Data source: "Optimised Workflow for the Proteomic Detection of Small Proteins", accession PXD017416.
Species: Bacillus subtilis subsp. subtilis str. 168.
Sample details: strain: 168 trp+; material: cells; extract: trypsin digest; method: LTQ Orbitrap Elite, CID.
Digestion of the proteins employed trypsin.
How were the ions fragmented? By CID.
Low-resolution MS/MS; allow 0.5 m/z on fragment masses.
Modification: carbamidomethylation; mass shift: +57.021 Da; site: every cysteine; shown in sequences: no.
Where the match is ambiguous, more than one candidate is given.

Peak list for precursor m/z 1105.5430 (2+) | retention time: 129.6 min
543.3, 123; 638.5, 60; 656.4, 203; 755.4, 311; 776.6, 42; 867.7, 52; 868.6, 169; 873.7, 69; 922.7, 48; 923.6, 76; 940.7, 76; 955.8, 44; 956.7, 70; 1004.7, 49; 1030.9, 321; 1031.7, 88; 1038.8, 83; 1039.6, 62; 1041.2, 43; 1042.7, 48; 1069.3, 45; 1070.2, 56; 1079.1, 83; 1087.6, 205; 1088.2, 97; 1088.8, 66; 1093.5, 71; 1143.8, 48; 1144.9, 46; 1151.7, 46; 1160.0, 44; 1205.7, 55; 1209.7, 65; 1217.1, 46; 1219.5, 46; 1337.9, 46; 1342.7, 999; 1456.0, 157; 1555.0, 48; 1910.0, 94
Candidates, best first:
1. (+26)-CGIGEIVIPENEPGSSIMPGK (uncertain)
Neutral mass: 2209.071 Da
Explained peaks: 1342.7 is y_13, 755.4 is b_7, 656.4 is b_6, 868.6 is b_8, 1456.0 is y_14, 543.3 is b_5, 1910.0 is b_18, 873.7 is y_9, 638.5 is b_6-H2O, 1555.0 is y_15, 1337.9 is b_12, 776.6 is y_8